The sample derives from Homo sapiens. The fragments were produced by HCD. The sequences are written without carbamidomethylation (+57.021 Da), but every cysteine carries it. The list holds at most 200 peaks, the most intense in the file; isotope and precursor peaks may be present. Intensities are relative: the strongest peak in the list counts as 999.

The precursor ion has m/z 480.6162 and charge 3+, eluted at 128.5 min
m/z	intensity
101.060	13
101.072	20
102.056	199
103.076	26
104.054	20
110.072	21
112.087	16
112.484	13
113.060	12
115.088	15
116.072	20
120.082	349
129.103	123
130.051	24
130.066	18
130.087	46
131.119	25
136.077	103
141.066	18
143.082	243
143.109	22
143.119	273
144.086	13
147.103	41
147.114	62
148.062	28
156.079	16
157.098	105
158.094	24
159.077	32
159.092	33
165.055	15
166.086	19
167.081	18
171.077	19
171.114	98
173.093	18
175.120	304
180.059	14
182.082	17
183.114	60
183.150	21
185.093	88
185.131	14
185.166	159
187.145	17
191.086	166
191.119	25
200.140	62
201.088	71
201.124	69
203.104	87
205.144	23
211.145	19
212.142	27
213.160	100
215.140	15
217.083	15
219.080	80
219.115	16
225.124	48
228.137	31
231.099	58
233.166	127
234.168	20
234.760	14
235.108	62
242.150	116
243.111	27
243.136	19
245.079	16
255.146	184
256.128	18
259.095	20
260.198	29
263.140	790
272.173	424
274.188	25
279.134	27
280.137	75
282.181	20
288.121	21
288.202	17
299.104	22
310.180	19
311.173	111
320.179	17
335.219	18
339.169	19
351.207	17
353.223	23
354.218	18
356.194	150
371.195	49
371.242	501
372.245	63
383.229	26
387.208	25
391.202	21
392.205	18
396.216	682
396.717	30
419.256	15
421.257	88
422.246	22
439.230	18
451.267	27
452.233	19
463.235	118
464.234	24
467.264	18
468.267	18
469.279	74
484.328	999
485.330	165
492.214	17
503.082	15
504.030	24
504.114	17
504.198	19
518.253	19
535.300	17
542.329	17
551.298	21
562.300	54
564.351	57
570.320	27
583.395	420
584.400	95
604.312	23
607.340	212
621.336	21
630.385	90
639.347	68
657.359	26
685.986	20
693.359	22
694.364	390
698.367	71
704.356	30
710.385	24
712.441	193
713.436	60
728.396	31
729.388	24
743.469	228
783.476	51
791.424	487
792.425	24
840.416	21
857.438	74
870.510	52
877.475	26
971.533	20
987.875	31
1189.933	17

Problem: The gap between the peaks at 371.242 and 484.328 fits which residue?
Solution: The gap comes to 113.086. The residue that fits is leucine or isoleucine (L/I), residue mass 113.084.

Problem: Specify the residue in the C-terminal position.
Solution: Arginine, symbol R.

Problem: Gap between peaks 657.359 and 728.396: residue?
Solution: The step is 71.037; alanine (A) has residue mass 71.037 and matches it.

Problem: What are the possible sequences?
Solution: LQNLTSAEVIVPR (99%)

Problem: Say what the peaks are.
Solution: 175.12 [y1 +R], 272.17 [y2 +P], 371.24 [y3 +V], 484.33 [y4 +I], 583.40 [y5 +V], 712.44 [y6 +E], 783.48 [y7 +A], 870.51 [y8 +S], 242.15 [b2 +LQ], 356.19 [b3 +N], 469.28 [b4 +L], 657.36 [b6 +TS], 728.40 [b7 +A], 857.44 [b8 +E], 158.09 [y1-NH3], 255.15 [y2-NH3], 354.22 [y3-NH3], 225.12 [b2-NH3], 339.17 [b3-NH3], 451.27 [b4-H2O], 639.35 [b6-H2O], 710.39 [b7-H2O], 840.42 [b8-NH3], 288.12 [internal-SAE], 101.07 [Q immonium], 102.06 [E immonium], 112.09 [R-NH3 immonium], 372.25 [y3 M+1], 485.33 [y4 M+1], 584.40 [y5 M+1]